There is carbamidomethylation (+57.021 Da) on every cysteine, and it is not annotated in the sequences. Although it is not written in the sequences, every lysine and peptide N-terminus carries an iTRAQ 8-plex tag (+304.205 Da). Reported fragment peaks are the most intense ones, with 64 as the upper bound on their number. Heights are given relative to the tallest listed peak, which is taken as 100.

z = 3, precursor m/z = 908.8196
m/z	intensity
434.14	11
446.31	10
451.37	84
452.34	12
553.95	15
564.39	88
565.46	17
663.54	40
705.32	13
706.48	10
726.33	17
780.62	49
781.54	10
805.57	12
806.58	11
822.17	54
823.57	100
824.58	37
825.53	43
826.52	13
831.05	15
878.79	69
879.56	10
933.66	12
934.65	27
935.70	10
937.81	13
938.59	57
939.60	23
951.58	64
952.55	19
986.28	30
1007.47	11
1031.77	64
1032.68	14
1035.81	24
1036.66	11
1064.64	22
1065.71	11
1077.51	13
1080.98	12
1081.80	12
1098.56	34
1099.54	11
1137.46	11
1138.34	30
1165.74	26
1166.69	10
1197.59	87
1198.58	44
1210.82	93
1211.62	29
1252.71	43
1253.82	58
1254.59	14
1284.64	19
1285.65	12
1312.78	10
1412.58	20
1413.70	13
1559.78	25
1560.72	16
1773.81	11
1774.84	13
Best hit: EYEVLCVSQFTLQCVLK (0.99)
Modified residues: only the fixed ones
Formula: C108[13C]14H198N28[15N]2O35S2
Calculated mass: 2723.4488 Da
Precursor mass error: -4.3 ppm
Bonds covered: 14 of 16
Neutral mass: 2723.437 Da
Order not fixed by the main ion series: E1-E3
Explained peaks: y_4 (823.57), y_2 (564.39), b_7 (1197.59), y_1 (451.37), b_14^2 (1031.77), y_5 (951.58), b_5 (938.59), b_11-H2O^2 (822.17), b_10^2 (780.62), b_7+i (1198.58), b_4 (825.53), y_3 (663.54), y_4+i (824.58), b_6 (1098.56), y_5-NH3 (934.65), y_7 (1165.74), b_10 (1559.78), b_5+i (939.60), y_6 (1064.64), y_5+i (952.55), b_8 (1284.64), b_3 (726.33), y_2+i (565.46), b_10+i (1560.72), b_11^2 (831.05), b_12+i (1774.84), b_4+i (826.52), y_1+i (452.34), b_8+i (1285.65), b_15^2 (1080.98), y_5-H2O (933.66), b_12 (1773.81), b_6+i (1099.54), y_6+i (1065.71), y_8 (1312.78), y_5-NH3+i (935.70), y_7+i (1166.69)

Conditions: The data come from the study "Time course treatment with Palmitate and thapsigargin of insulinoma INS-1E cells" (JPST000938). The analysed material came from Rattus rattus. Conditions of this sample: material: INS-1E insulinoma cells; strain: INS-1E. The peptides come from proteins digested with trypsin. Recorded with CID fragmentation (instrument: LTQ Orbitrap Velos). The fragment scans are low resolution (about ±0.5 m/z).